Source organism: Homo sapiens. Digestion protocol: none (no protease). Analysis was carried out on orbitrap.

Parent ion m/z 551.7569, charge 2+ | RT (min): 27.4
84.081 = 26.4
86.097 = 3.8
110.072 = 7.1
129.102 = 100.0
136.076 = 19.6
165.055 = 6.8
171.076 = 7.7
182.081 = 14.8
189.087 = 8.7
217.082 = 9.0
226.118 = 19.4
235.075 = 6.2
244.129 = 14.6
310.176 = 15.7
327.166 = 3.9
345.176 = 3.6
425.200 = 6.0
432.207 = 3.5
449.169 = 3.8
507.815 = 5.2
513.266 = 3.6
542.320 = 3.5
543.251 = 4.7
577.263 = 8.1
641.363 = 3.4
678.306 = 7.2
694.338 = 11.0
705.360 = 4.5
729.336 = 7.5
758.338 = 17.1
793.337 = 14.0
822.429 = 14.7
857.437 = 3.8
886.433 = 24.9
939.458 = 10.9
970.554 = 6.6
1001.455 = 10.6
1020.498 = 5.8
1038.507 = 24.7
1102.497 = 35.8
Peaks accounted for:
182.081  y1
310.176  y2
425.200  y3
758.338  y6
886.433  y7
1001.455  y8
217.082  b2
345.176  b3
432.207  b4
678.306  b6
793.337  b7
694.338  y6-CH4SO
822.429  y7-CH4SO
327.166  b3-H2O
729.336  b7-CH4SO
857.437  b8-CH4SO
189.087  a2
543.251  prec-NH3 2+
449.169  internal-SM(+15.99)VD
84.081  K-NH3 immonium
136.076  Y immonium
Peptide matches: {"TDKSM(+15.99)VDKY": "99%"}
Mods: oxidation on M5 | Elemental formula: C46H75N11O18S | Precursor mass error: -1.8 ppm | Intensity explained: 45% | Bond coverage: 7 of 8 | Neutral mass: 1101.499 Da | Residues whose order the peaks leave open: M5-V6